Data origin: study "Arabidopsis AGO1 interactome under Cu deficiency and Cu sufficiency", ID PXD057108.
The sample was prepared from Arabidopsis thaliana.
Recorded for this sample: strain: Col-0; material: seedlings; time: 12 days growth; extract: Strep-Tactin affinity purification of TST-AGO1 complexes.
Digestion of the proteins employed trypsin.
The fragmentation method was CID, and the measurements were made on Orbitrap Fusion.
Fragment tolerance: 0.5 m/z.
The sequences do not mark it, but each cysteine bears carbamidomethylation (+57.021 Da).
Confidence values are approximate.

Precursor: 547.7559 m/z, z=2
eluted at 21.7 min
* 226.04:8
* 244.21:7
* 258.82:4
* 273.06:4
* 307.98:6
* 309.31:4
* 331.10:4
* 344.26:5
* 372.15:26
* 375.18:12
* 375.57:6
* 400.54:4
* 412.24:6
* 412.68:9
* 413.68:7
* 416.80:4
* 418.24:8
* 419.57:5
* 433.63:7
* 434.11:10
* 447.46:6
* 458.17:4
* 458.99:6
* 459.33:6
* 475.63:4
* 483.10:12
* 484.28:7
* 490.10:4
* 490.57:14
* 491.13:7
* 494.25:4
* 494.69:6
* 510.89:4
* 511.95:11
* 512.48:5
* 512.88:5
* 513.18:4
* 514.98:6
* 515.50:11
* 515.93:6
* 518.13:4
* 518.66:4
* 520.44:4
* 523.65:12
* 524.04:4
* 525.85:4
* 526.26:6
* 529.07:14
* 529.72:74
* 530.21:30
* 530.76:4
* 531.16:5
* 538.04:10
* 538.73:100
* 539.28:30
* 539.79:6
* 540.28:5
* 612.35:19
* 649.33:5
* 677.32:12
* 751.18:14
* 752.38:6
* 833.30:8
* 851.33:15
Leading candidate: [Gln->pyro-Glu]-QFSHGHSSPK [0.99]
Mods: cyclisation to pyroglutamate on the N-terminus; Formula: C48H67N15O15; Monoisotopic mass: 1093.4941 Da; Mass error: +2.9 ppm; Bonds covered: 4 of 9; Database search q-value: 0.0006; Taxon: Arabidopsis thaliana; Neutral mass: 1093.497 Da
Peak identities:
* 226.04:8 "unknown"
* 244.21:7 "y2"
* 258.82:4 "unknown"
* 273.06:4 "unknown"
* 307.98:6 "unknown"
* 309.31:4 "unknown"
* 331.10:4 "unknown"
* 344.26:5 "unknown"
* 372.15:26 "unknown"
* 375.18:12 "y7++"
* 375.57:6 "unknown"
* 400.54:4 "unknown"
* 412.24:6 "unknown"
* 412.68:9 "unknown"
* 413.68:7 "unknown"
* 416.80:4 "unknown"
* 418.24:8 "y4"
* 419.57:5 "unknown"
* 433.63:7 "unknown"
* 434.11:10 "unknown"
* 447.46:6 "unknown"
* 458.17:4 "unknown"
* 458.99:6 "unknown"
* 459.33:6 "unknown"
* 475.63:4 "unknown"
* 483.10:12 "b4"
* 484.28:7 "unknown"
* 490.10:4 "unknown"
* 490.57:14 "unknown"
* 491.13:7 "unknown"
* 494.25:4 "unknown"
* 494.69:6 "unknown"
* 510.89:4 "unknown"
* 511.95:11 "unknown"
* 512.48:5 "unknown"
* 512.88:5 "unknown"
* 513.18:4 "unknown"
* 514.98:6 "unknown"
* 515.50:11 "unknown"
* 515.93:6 "unknown"
* 518.13:4 "unknown"
* 518.66:4 "unknown"
* 520.44:4 "unknown"
* 523.65:12 "unknown"
* 524.04:4 "unknown"
* 525.85:4 "unknown"
* 526.26:6 "unknown"
* 529.07:14 "unknown"
* 529.72:74 "unknown"
* 530.21:30 "unknown"
* 530.76:4 "unknown"
* 531.16:5 "unknown"
* 538.04:10 "unknown"
* 538.73:100 "precursor-H2O++"
* 539.28:30 "unknown"
* 539.79:6 "unknown"
* 540.28:5 "unknown"
* 612.35:19 "y6"
* 649.33:5 "a6"
* 677.32:12 "b6"
* 751.18:14 "unknown"
* 752.38:6 "unknown"
* 833.30:8 "b8-H2O"
* 851.33:15 "b8"